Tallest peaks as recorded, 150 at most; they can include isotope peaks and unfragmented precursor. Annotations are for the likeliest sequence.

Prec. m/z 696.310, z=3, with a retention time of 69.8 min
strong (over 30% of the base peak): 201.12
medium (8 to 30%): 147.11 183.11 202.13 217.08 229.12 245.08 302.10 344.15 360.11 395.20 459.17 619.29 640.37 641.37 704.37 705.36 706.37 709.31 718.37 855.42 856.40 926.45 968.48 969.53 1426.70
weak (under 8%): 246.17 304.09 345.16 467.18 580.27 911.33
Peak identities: y(1) +K = 147.11, y(5) = 619.29, y(6) +V = 718.37, y(7) +H = 855.42, b(2) +DL = 229.12, b(3) +D = 344.15, a(2) = 201.12, int. DEG = 302.10, int. DED = 360.11, int. DEDV = 459.17, a(2) isotope = 202.13
Peptide call: DLDEGMDEDVIHVDDLEK, probability 90%
Formula: C86H135N21O37S; Calculated monoisotopic mass: 2085.9048 Da; Bond coverage: 6 of 17; Protein: DNA-directed RNA polymerase subunit beta (rpoB, Q04IK6); Stretches of unproven order: D1-L2, E4-I11, D14-E17

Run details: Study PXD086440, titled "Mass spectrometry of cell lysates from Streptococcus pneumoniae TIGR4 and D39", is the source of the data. Organisms in this study: Streptococcus pneumoniae TIGR4 and Streptococcus pneumoniae D39. Recorded for this sample: strain: TIGR4; genotype: wild type; material: cell lysate; extract: size-exclusion fractions 4-5, >10 kDa, SDS-PAGE band. The enzyme used for digestion was trypsin. The instrument was Q Exactive HF.